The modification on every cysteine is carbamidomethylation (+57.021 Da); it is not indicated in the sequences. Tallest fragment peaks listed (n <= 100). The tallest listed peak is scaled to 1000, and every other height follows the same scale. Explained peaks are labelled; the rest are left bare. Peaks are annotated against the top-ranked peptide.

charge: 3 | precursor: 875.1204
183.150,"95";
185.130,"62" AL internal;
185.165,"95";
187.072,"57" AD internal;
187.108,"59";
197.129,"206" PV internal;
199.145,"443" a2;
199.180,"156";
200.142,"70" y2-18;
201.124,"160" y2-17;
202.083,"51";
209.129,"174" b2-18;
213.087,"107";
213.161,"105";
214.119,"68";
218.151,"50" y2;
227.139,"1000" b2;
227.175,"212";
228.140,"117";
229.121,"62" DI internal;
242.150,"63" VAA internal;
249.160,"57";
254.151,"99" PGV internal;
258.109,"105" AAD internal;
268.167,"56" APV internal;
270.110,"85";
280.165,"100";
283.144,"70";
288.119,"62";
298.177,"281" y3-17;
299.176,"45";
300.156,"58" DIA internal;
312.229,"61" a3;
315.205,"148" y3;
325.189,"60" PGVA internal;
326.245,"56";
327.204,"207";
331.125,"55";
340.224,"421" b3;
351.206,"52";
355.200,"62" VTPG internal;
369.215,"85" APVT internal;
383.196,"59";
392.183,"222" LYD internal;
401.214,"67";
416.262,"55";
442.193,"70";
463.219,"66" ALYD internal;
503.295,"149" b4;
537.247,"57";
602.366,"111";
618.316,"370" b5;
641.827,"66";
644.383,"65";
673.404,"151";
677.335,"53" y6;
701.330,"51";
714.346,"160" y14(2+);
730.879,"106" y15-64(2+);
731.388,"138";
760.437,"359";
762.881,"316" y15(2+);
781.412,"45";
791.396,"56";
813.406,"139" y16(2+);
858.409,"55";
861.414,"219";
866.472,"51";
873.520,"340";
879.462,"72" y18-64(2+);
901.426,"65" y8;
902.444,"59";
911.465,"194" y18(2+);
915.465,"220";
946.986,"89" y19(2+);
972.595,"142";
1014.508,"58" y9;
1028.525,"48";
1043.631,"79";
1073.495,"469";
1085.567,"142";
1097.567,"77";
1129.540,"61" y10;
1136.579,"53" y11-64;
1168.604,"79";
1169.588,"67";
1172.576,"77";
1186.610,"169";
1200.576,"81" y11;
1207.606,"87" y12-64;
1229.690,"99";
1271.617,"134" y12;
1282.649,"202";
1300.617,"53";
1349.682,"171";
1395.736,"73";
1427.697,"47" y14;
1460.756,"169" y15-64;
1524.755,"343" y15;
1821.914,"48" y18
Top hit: [Acetyl]-LALYDIAPVTPGVAADLSHM[Oxidation]NTPAK
Confidence: very likely, 90%
Theoretical neutral mass: 2622.3363 Da
Precursor mass error: +1.2 ppm
Explained intensity: 53%
Protein match: Malate dehydrogenase (A0A8R2AS55)
Residues: 56-80
Precursor neutral mass: 2622.339 Da

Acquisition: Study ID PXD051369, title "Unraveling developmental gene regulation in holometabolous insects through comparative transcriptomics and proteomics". The sample material stems from Bombyx mori. Digestion was done with trypsin. Fragmentation by HCD; spectra measured on Orbitrap Exploris 480.